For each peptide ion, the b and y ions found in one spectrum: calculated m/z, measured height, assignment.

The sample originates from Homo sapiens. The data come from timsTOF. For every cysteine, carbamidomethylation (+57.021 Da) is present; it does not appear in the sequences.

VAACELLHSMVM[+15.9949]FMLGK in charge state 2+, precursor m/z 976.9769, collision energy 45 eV
(1211.591 : 21.0) b11
(1196.562 : 62.0) y10
(1112.523 : 44.0) b10
(981.482 : 100.0) b9
(841.431 : 76.0) y7
(757.391 : 80.0) b7
(644.307 : 57.0) b6
(595.327 : 50.0) y5
(531.223 : 72.0) b5
(317.218 : 65.0) y3

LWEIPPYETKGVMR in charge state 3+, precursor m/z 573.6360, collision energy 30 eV
(1080.551 : 15.6) y9
(803.408 : 11.0) y13^2+
(736.403 : 27.4) b6
(707.374 : 18.5) b12^2+
(590.344 : 17.3) y5
(540.779 : 100.0) y9^2+
(492.253 : 64.4) y8^2+
(300.171 : 36.6) b2

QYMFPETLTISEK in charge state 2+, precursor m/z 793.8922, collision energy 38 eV
(1458.719 : 21.7) y12
(1295.655 : 45.2) y11
(1164.615 : 63.9) y10
(1017.546 : 99.4) y9
(920.494 : 33.7) y8
(796.333 : 27.7) b6
(791.451 : 57.8) y7
(690.403 : 30.1) y6
(577.319 : 62.1) y5
(570.238 : 65.0) b4
(476.271 : 44.6) y4
(423.170 : 100.0) b3
(363.187 : 69.9) y3
(292.129 : 51.8) b2

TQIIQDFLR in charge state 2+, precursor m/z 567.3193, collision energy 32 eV
(1032.584 : 7.0) y8
(904.525 : 100.0) y7
(846.436 : 4.3) b7
(791.441 : 52.1) y6
(678.357 : 56.7) y5
(550.298 : 7.6) y4
(456.282 : 8.8) b4
(435.271 : 8.9) y3
(343.198 : 18.7) b3
(288.203 : 13.8) y2
(230.114 : 14.9) b2

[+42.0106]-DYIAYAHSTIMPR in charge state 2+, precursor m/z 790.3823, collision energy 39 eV
(1259.656 : 43.9) y11
(1177.552 : 30.1) b10
(1146.572 : 46.3) y10
(1075.535 : 69.1) y9
(1064.468 : 52.1) b9
(963.421 : 71.5) b8
(912.472 : 83.7) y8
(876.389 : 48.8) b7
(841.435 : 100.0) y7
(739.330 : 44.7) b6
(704.376 : 94.3) y6
(668.293 : 48.8) b5
(617.344 : 50.4) y5
(516.296 : 35.8) y4
(505.229 : 82.9) b4
(434.192 : 39.0) b3
(403.212 : 59.3) y3
(321.108 : 35.8) b2

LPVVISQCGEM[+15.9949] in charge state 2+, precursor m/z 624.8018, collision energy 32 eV
(1083.550 : 49.3) b10
(1038.459 : 28.0) y9
(954.508 : 43.0) b9
(897.486 : 26.6) b8
(840.323 : 26.6) y7
(737.456 : 26.1) b7
(727.239 : 50.2) y6
(640.207 : 37.2) y5
(609.397 : 23.7) b6
(522.365 : 88.9) b5
(512.148 : 100.0) y4
(409.281 : 28.5) b4
(352.117 : 11.1) y3
(310.213 : 46.9) b3

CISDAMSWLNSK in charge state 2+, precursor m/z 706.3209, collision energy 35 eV
(1265.529 : 35.3) b11
(1251.604 : 25.2) y11
(1138.520 : 100.0) y10
(1051.488 : 43.8) y9
(951.370 : 13.7) b8
(936.461 : 45.1) y8
(865.424 : 84.0) y7
(765.291 : 19.9) b7
(734.383 : 40.8) y6
(678.259 : 29.4) b6
(647.351 : 13.1) y5
(547.218 : 20.3) b5
(476.181 : 30.4) b4
(461.272 : 49.3) y4
(361.154 : 31.4) b3
(348.188 : 41.8) y3
(274.122 : 48.7) b2
(234.145 : 30.1) y2

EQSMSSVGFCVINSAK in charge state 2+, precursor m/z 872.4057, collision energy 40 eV
(1486.703 : 45.9) y14
(1325.586 : 45.9) b12
(1268.630 : 48.4) y12
(1181.598 : 82.0) y11
(1094.566 : 59.8) y10
(995.498 : 43.4) y9
(953.403 : 48.4) b9
(938.476 : 77.1) y8
(806.335 : 76.2) b8
(791.408 : 100.0) y7
(749.313 : 36.1) b7
(650.245 : 27.1) b6
(631.377 : 22.1) y6
(563.213 : 41.8) b5
(532.309 : 30.3) y5
(419.225 : 90.2) y4
(345.140 : 47.5) b3
(305.182 : 37.7) y3
(258.108 : 78.7) b2